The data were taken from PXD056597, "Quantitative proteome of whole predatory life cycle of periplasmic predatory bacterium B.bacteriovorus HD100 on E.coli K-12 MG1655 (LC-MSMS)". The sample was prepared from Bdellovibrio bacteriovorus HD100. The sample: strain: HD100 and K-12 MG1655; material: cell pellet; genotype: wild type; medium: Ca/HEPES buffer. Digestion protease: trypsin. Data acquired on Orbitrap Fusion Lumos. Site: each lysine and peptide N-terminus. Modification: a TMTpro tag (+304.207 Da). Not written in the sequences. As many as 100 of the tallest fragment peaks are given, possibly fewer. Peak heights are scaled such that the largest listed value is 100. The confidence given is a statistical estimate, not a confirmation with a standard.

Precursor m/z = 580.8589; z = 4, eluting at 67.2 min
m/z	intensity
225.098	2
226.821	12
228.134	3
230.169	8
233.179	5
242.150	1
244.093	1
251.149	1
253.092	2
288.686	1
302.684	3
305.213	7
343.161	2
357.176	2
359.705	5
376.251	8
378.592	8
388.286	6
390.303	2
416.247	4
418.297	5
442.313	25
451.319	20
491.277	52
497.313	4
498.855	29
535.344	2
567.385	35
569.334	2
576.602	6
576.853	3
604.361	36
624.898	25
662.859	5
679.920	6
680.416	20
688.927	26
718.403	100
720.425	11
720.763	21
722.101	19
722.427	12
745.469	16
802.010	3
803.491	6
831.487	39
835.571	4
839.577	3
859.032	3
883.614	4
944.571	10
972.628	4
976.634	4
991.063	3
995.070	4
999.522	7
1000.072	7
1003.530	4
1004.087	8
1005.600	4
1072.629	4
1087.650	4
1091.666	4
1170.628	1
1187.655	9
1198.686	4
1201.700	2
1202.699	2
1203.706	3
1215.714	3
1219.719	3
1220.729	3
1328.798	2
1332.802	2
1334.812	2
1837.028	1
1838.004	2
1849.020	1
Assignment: ADINLLQDHLKK (very strong, 99%)
PTMs: only the fixed ones
Error: -1.3 ppm
Taxon: Bdellovibrio bacteriovorus
Neutral mass: 2319.406 Da
Fragment annotation:
int(DH-28) 225.10
int(IN) 228.13
int(LQ) 242.15
int(QD) 244.09
int(HL) 251.15
int(DH) 253.09
cleaved tag 305.21
int(DIN) 343.16
int(LQD) 357.18
b1 376.25
y4^3 378.59
y2^2 442.31
y1 451.32
b2 491.28
y7^3 497.31
y3^2 498.86
y4^2 567.39
precursor-17^4 576.60
precursor-17^4 13C 576.85
b3 604.36
y5^2 624.90
b9^2 662.86
y6-18^2 679.92
y6-17^2 680.42
y6^2 688.93
b4 718.40
y7^2 745.47
y8^2 802.01
a5 803.49
b5 831.49
y9^2 859.03
y2 883.61
b6 944.57
b7 1072.63
b8-17 1170.63
b8 1187.66